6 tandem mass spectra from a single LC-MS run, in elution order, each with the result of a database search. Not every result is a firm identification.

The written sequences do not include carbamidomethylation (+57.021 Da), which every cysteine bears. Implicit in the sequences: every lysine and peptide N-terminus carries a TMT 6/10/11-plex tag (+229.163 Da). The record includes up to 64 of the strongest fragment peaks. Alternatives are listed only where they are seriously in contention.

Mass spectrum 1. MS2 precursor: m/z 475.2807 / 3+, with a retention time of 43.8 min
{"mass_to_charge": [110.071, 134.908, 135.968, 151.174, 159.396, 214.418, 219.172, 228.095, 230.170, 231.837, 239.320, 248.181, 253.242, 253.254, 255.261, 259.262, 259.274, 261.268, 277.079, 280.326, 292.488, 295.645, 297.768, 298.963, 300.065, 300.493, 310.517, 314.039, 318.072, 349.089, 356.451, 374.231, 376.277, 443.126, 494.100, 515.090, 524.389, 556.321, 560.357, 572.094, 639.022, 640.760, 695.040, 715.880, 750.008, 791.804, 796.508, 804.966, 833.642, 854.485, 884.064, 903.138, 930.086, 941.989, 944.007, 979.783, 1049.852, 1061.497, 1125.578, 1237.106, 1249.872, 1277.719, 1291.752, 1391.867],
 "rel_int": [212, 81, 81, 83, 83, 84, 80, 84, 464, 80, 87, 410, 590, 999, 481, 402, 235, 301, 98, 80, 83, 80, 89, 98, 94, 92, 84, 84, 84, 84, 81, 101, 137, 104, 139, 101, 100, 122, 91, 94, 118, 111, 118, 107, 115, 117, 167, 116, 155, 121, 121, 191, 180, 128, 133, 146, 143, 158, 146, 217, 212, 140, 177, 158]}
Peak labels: -
Likeliest peptide: none found

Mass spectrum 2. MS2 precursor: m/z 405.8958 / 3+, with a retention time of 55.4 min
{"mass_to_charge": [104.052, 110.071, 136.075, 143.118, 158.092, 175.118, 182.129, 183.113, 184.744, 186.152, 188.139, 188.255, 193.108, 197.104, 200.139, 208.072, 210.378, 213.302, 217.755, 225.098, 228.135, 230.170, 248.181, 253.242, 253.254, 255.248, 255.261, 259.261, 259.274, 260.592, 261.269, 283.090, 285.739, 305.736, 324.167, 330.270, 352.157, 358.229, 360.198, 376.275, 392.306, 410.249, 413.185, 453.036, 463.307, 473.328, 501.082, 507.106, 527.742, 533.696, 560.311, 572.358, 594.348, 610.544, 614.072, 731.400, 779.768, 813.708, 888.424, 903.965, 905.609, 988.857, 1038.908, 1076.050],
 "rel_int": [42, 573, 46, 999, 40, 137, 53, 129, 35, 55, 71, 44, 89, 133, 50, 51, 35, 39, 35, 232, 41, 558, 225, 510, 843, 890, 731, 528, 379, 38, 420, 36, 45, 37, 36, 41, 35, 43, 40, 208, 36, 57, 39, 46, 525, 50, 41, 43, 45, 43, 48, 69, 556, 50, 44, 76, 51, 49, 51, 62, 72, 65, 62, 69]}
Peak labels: -
Likeliest peptide: no peptide assigned

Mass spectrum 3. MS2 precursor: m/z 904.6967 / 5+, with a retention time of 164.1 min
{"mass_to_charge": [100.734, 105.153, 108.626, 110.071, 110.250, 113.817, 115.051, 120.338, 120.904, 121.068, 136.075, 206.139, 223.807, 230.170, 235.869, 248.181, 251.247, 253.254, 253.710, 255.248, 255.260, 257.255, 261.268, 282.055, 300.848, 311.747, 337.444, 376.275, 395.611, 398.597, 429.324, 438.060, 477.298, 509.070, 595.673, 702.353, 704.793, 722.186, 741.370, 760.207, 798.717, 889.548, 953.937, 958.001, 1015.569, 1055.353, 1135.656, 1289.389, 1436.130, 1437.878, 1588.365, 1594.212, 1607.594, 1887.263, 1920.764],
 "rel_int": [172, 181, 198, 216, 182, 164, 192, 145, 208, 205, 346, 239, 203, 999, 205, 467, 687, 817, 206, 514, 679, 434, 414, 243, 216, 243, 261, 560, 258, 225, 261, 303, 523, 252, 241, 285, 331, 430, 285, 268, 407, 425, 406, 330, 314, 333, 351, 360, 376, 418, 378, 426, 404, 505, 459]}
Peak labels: -
Likeliest peptide: unknown

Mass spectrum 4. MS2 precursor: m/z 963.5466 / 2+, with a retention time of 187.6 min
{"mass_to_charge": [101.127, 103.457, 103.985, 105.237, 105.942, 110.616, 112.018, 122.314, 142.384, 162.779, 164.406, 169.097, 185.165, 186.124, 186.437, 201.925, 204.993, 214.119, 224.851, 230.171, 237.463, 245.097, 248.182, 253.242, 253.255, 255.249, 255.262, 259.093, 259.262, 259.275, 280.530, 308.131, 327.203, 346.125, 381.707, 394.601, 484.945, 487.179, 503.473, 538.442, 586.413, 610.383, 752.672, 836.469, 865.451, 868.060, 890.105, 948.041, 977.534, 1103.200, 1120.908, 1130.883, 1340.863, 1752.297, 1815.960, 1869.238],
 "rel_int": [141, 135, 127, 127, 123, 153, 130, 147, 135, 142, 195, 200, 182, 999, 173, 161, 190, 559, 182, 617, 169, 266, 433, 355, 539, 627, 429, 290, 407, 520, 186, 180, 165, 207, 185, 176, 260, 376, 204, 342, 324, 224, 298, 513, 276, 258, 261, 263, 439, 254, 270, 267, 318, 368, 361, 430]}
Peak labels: 610.383 is y3, 836.469 is y5, 977.534 is b6, 230.171 is tag ion
Likeliest peptide: FDQMLLLPEFSK
Probability: 25%
Alternative assignments: something else (confidence 75%)

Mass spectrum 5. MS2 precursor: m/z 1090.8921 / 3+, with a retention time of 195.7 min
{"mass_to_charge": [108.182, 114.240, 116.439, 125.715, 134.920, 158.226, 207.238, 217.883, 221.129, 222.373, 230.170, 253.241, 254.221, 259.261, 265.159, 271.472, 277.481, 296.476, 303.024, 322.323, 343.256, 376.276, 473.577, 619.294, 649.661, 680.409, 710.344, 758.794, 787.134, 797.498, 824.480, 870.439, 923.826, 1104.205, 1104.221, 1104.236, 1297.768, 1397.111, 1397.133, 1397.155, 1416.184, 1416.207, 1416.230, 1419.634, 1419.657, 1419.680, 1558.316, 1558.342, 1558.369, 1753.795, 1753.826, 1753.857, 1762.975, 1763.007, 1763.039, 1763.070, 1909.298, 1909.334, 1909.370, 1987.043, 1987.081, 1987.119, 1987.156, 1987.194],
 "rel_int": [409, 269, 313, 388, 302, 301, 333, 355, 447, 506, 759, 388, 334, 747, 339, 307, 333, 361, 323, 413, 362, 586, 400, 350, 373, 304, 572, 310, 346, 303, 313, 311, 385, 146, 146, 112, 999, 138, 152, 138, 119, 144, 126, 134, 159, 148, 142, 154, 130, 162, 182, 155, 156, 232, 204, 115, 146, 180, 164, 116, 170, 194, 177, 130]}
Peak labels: -
Likeliest peptide: no peptide assigned

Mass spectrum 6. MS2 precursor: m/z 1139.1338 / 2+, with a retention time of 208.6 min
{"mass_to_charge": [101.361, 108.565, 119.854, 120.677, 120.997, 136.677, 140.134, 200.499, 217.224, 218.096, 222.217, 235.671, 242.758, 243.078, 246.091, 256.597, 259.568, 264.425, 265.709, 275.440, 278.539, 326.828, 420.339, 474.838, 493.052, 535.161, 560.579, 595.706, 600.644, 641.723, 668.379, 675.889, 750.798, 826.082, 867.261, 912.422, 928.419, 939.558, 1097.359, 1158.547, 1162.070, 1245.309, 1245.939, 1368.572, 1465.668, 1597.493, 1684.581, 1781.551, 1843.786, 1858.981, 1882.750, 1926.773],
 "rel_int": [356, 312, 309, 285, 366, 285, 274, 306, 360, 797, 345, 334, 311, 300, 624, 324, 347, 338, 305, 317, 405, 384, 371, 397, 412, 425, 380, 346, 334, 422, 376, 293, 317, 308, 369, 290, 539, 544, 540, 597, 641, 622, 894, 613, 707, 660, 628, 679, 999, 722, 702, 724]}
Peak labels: -
Likeliest peptide: no reliable match

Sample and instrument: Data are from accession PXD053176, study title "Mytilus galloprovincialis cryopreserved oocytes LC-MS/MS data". Taxonomy: Mytilus galloprovincialis. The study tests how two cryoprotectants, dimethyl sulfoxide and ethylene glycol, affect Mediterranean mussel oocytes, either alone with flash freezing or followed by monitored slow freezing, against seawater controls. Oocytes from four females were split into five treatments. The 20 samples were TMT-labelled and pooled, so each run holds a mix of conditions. Sample details: material: oocytes; multiplexed conditions: seawater control, DMSO 1.5 M, ethylene glycol 1.5 M, each cryoprotectant with flash freezing or monitored slow freezing; fraction: 7. Cleavage enzyme: trypsin. The experiment used LTQ Orbitrap Elite as its mass spectrometer.